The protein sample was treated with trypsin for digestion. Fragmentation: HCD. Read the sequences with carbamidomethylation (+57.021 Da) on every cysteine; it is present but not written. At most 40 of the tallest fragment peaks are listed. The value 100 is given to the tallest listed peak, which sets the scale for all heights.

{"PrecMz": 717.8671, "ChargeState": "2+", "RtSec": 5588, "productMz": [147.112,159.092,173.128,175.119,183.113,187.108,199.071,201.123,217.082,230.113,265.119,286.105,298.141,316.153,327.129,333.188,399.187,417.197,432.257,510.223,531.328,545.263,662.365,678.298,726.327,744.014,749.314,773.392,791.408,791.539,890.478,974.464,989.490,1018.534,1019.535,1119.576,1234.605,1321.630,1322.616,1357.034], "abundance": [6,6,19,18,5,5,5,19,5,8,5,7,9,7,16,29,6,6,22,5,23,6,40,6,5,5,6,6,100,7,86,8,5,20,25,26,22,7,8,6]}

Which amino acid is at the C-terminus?
Arginine (R).

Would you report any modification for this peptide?
The answer is no.

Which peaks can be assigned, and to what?
173.13: a2, 175.12: y1, 183.11: b2-H2O, 187.11: int. VS, 199.07: int. DT-H2O, 201.12: b2, 217.08: int. DT, 230.11: int. TQ, 298.14: b3-H2O, 316.15: b3, 333.19: y3, 399.19: b4-H2O, 417.20: b4, 432.26: y4, 531.33: y5, 545.26: b5, 662.37: y6, 773.39: y7-H2O, 791.41: y7, 890.48: y8, 1018.53: y9, 1019.54: y9 M+1, 1119.58: y10, 1234.61: y11, 1321.63: y12

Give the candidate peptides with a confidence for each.
LSDTQVEMVVSAR (0.99)

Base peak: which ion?
What appears at m/z 791.408 is y7, namely the last 7 residues (EMVVSAR), charge 1+.

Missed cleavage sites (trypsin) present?
None present.